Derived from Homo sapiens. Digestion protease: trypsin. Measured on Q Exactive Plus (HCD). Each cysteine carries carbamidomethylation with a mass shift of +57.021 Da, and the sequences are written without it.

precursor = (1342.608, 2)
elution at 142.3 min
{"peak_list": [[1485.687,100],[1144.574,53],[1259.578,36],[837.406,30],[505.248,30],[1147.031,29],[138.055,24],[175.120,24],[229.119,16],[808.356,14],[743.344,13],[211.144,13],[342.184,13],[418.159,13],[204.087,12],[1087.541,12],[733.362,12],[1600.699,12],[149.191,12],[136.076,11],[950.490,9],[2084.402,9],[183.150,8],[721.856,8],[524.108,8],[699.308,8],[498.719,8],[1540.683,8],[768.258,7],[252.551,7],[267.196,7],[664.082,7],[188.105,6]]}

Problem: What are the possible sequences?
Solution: {"VEYPIMYSTDPEN[+0.9840]GHIFNCIQR": 0.98}

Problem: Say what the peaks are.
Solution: [(136.08, "imm. Y"), (175.12, "y1"), (183.15, "internal-PI-CO"), (211.14, "internal-PI"), (229.12, "b2"), (342.18, "internal-PIM"), (505.25, "internal-YPIM"), (733.36, "b6"), (743.34, "y12++"), (837.41, "y6"), (950.49, "y7"), (1087.54, "y8"), (1144.57, "y9"), (1147.03, "y19++"), (1259.58, "y10"), (1485.69, "y12"), (1600.70, "y13")]

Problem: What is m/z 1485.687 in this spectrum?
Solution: The ion observed at m/z 1485.687 is y12. It represents the last 12 residues (PENGHIFNCIQR), charge 1+.